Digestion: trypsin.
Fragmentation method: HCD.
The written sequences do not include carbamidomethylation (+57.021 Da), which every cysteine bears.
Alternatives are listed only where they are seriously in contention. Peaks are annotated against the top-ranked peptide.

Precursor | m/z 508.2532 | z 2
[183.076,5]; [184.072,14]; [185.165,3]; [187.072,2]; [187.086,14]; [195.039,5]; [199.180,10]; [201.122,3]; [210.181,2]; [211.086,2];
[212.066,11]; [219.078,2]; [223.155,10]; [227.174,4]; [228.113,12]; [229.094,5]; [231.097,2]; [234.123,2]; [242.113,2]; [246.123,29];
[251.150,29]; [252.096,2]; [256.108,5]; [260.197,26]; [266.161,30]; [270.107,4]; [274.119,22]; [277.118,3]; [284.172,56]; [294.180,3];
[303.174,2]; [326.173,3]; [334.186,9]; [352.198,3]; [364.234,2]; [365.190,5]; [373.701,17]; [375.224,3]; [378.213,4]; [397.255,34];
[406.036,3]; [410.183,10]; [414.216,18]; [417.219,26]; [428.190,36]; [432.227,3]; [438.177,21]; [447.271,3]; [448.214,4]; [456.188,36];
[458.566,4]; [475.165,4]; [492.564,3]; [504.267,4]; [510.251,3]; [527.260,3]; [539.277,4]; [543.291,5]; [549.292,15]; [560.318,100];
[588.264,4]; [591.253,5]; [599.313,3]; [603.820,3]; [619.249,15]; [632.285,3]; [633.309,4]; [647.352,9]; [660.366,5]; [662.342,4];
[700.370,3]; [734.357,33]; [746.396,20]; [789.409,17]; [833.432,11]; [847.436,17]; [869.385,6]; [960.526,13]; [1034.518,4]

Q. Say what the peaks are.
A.
284.17  y2 +HK
397.26  y3 +I
560.32  y4 +Y
746.40  y5 +W
373.70  y5++
833.43  y6 +S
417.22  y6++
183.08  b2 +(pyro)-QA
270.11  b3 +S
456.19  b4 +W
619.25  b5 +Y
869.39  b7 +IH
266.16  y2-H2O
543.29  y4-NH3
365.19  y5-NH3++
252.10  b3-H2O
438.18  b4-H2O
242.11  a3
428.19  a4
591.25  a5
223.16  internal IH-CO
246.12  internal SW-CO
251.15  internal IH
256.11  internal SW-H2O
274.12  internal SW
414.22  internal YIH

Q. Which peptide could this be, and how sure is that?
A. (pyro)-QASWYIHK
Confidence in the match: 99%

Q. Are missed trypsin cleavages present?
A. It has none.

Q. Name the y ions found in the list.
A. y2, y3, y4, y5 and y6.